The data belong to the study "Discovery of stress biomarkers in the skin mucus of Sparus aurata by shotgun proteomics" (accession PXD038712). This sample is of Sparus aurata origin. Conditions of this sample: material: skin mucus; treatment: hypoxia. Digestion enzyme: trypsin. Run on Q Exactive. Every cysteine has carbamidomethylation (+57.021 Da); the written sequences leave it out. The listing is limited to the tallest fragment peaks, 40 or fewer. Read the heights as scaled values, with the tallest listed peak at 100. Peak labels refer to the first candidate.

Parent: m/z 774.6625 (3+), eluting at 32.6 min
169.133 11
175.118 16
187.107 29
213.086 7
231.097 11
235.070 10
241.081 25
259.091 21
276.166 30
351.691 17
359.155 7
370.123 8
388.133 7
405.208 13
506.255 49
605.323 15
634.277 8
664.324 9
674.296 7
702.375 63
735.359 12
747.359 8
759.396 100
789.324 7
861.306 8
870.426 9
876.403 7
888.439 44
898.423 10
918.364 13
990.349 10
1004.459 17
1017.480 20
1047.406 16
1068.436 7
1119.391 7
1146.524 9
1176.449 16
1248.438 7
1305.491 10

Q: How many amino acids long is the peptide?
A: It has 20 residues.

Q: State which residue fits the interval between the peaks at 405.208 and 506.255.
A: The residue matching the gap of 101.047 is threonine (T), residue mass 101.048.

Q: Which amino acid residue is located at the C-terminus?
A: Arginine, R.

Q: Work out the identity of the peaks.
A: y1 = 175.118, y2 = 276.166, y3 = 405.208, y4 = 506.255, y5 = 605.323, y6 = 702.375, y6²⁺ = 351.691, y7 = 759.396, y8 = 888.439, y9 = 1017.480, y10 = 1146.524, y18²⁺ = 1068.436, b2 = 187.107, b6 = 674.296, b7 = 789.324, b8 = 918.364, b9 = 1047.406, b10 = 1176.449, b11 = 1305.491, y8-H2O = 870.426, int TE-H2O = 213.086, int TE = 231.097, int EE-H2O = 241.081, int EE = 259.091, int DDK = 359.155, int EEE-H2O = 370.123, int EEE = 388.133

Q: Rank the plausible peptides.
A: SVDDKEDEEEEEEGPVTETR (prob. 99%)

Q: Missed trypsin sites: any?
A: Cleavage did not occur after K5; the total is 1.

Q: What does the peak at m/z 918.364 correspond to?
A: What appears at m/z 918.364 is b8, namely the first 8 residues (SVDDKEDE), charge 1+.

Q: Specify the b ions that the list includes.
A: b2, b6, b7, b8, b9, b10 and b11.